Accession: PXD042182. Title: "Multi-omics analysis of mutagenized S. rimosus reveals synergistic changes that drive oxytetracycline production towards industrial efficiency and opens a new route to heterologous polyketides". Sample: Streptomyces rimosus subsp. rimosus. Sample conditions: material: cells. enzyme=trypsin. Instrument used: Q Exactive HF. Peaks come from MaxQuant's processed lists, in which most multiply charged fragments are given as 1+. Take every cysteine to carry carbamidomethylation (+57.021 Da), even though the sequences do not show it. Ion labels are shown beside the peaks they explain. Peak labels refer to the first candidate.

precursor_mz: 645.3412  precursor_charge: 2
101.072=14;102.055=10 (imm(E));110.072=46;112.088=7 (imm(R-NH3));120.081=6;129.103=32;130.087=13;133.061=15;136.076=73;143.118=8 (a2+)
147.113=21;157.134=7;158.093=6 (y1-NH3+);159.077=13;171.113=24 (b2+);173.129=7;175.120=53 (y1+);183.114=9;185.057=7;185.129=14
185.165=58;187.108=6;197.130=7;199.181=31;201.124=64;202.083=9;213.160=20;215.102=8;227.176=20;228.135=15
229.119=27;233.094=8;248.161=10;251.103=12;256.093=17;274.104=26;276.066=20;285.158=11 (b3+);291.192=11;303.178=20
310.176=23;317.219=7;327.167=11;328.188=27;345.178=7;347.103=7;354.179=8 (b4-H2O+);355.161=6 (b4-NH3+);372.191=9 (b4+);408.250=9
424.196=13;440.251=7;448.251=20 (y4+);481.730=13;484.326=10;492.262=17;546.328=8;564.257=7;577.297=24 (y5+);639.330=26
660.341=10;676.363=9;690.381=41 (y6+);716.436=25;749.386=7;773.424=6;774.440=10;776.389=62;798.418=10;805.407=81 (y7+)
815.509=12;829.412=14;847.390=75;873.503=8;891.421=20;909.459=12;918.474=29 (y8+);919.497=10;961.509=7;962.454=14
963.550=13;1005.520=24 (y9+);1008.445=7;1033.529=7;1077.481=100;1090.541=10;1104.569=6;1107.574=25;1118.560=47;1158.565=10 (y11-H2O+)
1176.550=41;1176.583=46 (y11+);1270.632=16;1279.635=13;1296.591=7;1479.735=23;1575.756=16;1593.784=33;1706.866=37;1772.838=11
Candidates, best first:
- IGNSLDLETTAR (prob. 99%)
Calculated monoisotopic mass: 1288.6623 Da | Protein's organism: Streptomyces rimosus